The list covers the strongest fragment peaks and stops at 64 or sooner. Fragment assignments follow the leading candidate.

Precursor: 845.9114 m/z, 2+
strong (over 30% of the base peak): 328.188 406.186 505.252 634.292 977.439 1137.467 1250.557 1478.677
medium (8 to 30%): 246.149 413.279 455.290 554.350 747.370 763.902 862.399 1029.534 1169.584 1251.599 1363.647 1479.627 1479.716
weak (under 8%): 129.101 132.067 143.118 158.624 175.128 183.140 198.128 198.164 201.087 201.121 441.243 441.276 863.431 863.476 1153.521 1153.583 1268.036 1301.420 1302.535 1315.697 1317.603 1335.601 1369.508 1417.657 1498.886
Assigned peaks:
- y3 +C[Carbamidomethyl]AR, 406.186
- y4 +V, 505.252
- y5 +E, 634.292
- y6 +I, 747.370
- y7 +D, 862.399
- y8 +D, 977.439
- y9 +C[Carbamidomethyl], 1137.467
- y10 +L, 1250.557
- y11 +L, 1363.647
- y12 +D, 1478.677
- b3 +LVD, 328.188
- b4 +L, 441.276
- b5 +L, 554.350
- a4, 413.279
Call: LVDLLC[Carbamidomethyl]DDIEVC[Carbamidomethyl]AR (good, 90%) / LVDILC[Carbamidomethyl]DDIEVC[Carbamidomethyl]AR (speculative, 10%)
Error: +1.0 ppm
Share of listed intensity explained: 67%
Backbone bonds with an ion: 10 of 13
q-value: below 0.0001
Neutral mass: 1689.808 Da
Order taken from the database: L1-V2, C12-R14

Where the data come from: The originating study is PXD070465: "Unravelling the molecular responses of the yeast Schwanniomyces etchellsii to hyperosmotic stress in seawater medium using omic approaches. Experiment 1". Conditions of this sample: organism: Schwanniomyces etchellsii; strain: CECT 11406; material: yeast cells. Peptides were generated by digestion with trypsin. MS instrument: TripleTOF 6600+.